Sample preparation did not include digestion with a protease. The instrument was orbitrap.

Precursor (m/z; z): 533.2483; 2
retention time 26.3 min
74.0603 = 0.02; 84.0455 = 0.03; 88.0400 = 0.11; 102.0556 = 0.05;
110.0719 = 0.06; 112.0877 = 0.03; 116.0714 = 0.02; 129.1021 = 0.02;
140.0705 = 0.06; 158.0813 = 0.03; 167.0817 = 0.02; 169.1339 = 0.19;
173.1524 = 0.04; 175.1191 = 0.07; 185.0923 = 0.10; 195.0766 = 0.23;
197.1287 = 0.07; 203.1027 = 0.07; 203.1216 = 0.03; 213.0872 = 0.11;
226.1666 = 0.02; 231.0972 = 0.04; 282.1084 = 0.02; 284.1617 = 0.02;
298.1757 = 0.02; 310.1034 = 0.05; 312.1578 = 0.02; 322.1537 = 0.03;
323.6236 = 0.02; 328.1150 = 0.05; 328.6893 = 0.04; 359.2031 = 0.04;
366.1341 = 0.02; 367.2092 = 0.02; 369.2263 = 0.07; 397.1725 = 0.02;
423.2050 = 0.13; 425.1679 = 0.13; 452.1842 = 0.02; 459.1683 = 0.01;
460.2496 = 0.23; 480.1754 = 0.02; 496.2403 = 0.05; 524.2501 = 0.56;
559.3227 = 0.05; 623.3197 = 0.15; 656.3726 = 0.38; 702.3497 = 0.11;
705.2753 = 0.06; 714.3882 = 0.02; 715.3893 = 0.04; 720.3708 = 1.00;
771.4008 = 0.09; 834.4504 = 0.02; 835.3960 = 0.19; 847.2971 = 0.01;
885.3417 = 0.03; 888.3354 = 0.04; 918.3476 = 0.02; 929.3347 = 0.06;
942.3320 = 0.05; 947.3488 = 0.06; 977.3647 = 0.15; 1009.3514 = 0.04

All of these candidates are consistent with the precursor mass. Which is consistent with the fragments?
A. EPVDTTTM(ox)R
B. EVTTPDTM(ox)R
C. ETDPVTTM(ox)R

Choice C (ETDPVTTM(ox)R). In terms of matched b and y ions, the counts are 4 for A, 3 for B and 9 for C.

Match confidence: very strong, 99%
Ions assigned:
ion	m/z
y1 +R	175.1191
y2 +M(ox)	322.1537
y3 +T	423.2050
y4 +T	524.2501
y5 +V	623.3197
y5^2	312.1578
y6 +P	720.3708
y7 +D	835.3960
b2 +ET	231.0972
y3-CH4SO	359.2031
y4-CH4SO	460.2496
y5-CH4SO	559.3227
y6-CH4SO	656.3726
y7-CH4SO	771.4008
b2-H2O	213.0872
b3-H2O	328.1150
b4-H2O	425.1679
a1	102.0556
a2	203.1027
PV-CO internal	169.1339
PV internal	197.1287
PVT internal	298.1757
imm T	74.0603
imm E-H2O	84.0455
imm D	88.0400
imm R-NH3	112.0877